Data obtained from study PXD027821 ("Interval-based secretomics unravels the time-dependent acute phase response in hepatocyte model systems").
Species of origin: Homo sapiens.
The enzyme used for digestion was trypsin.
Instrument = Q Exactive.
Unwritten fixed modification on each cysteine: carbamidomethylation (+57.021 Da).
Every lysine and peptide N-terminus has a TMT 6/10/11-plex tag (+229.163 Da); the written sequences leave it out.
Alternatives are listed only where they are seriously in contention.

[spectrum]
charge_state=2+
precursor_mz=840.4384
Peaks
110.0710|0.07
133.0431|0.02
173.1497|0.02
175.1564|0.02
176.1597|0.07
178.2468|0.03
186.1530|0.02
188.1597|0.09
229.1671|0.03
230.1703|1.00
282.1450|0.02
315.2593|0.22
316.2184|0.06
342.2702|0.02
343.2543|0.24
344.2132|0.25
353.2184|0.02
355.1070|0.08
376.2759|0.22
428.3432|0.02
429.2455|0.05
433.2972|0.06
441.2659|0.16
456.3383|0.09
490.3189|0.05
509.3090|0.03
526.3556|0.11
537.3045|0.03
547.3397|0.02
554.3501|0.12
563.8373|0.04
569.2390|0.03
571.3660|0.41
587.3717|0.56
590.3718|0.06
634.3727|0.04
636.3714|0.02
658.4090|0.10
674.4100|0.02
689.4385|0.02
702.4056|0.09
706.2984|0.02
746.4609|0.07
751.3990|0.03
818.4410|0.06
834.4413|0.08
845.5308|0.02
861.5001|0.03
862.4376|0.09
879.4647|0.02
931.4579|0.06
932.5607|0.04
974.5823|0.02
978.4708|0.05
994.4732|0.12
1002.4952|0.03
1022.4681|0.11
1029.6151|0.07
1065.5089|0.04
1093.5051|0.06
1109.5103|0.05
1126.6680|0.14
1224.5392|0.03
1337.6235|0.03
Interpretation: ILDMCCAPGGK
Match confidence: 99%
Modified residues: only the fixed ones
Calculated mass: 1678.8611 Da
Matched intensity: 65%
Backbone bonds with an ion: 10 of 10
Taxon: Homo sapiens
Ion assignments: cleaved tag (230.1703), y4+ (587.3717), b3+ (571.3660), b1+ (343.2543), a1+ (315.2593), y1+ (376.2759), a6+ (994.4732), b6+ (1022.4681), y5+ (658.4090), b2+ (456.3383), b5+ (862.4376), b4+ (702.4056), a5+ (834.4413), y2+ (433.2972), b7+ (1093.5051), y6+ (818.4410), y8+ (1109.5103), y3+ (490.3189), y7+ (978.4708), a7+ (1065.5089), y9+ (1224.5392), y10+ (1337.6235), C(cam) immonium (133.0431), a4+ (674.4100), a2+ (428.3432)